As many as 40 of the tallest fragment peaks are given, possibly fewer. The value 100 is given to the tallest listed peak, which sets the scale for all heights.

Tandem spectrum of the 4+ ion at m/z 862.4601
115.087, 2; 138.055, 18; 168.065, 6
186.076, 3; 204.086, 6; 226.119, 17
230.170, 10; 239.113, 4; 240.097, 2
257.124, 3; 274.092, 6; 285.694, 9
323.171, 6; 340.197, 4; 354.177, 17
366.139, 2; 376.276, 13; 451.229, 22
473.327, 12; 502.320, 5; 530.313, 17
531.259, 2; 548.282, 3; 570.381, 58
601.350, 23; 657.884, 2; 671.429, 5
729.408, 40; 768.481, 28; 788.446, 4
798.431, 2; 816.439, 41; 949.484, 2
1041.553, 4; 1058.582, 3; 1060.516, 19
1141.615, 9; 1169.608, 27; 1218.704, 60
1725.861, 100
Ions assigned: 226.119 [internal PQ], 230.170 [cleaved tag], 257.124 [internal QQ], 285.694 [y3++], 323.171 [internal QPP], 354.177 [internal PQQ], 376.276 [y1], 451.229 [internal PQQP], 473.327 [y2], 502.320 [a4], 530.313 [b4], 548.282 [internal PQQPP], 570.381 [y3], 601.350 [b5], 671.429 [y4], 729.408 [b6], 768.481 [y5], 788.446 [a7], 798.431 [b7-H2O], 816.439 [b7], 1041.553 [b9], 1141.615 [a10], 1169.608 [b10], 1218.704 [y9]
Best match: [+229.1629]-GSGVAQSPQQPPPQQQQQQPPQQPTPPK[+229.1629]
Match probability: 0.90
Formula: C144[13C]8H242N42[15N]2O47
Error: +0.1 ppm
Intensity explained: 71%
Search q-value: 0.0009
Protein match: Phosphofurin acidic cluster sorting protein 1 (PACS1, Q6VY07)
Position in protein: 22-49
Taxon: Homo sapiens
Measured neutral mass: 3445.811 Da
Order taken from the database: G1-V4, P8-Q9, P11-Q19, P20-Q23

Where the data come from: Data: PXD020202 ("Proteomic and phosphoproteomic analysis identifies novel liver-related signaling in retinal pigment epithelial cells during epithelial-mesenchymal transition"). The sample under study is from Homo sapiens. The study examines early signaling and protein abundance changes during epithelial-mesenchymal transition of human induced pluripotent stem cell-derived retinal pigment epithelium monolayers. EMT was induced by enzymatic dissociation or by co-treatment with TGF-beta and TNF-alpha, and the proteome and phosphoproteome were measured at 1 hour and 12 hours. Ten samples were multiplexed with TMT 10-plex. Sample conditions: strain: hiPSC-derived retinal pigment epithelium (from IMR-90 fibroblast iPSCs); material: cells. Protein cleavage by trypsin. Instrument = Q Exactive. Fragment m/z values are singly charged equivalents where a charge could be assigned, and as recorded otherwise.